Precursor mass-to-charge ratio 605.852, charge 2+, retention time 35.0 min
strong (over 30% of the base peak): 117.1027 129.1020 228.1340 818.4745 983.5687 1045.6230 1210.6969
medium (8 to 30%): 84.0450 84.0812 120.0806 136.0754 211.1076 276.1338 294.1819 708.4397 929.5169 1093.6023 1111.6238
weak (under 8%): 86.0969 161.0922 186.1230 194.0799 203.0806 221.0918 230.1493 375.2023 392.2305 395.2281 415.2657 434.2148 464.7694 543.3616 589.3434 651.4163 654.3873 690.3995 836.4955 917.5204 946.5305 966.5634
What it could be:
#1 VQFQGKKTKF	0.99
Mods: none; Calculated mass: 1209.6870 Da; Matched intensity: 65%; Cleavages seen: 8 of 9; Residues whose order the peaks leave open: none
Matched peaks: 84.0450 -> immonium Q-NH3, 84.0812 -> immonium K-NH3, 120.0806 -> immonium F, 186.1230 -> GK internal, 211.1076 -> b(2)-NH3, 228.1340 -> b(2), 230.1493 -> KT internal, 276.1338 -> QF internal, 294.1819 -> y(2), 375.2023 -> b(3), 395.2281 -> y(3), 415.2657 -> GKKT internal, 651.4163 -> y(5), 708.4397 -> y(6), 836.4955 -> y(7), 917.5204 -> b(8), 983.5687 -> y(8), 1045.6230 -> b(9), 1111.6238 -> y(9), 1210.6969 -> precursor

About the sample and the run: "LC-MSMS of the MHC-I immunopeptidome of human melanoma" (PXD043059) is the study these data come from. The sample under study is from Homo sapiens. Sample details: extract: MHC class I immunoprecipitated peptides. Measurement was carried out with no protease digestion. The instrument was orbitrap.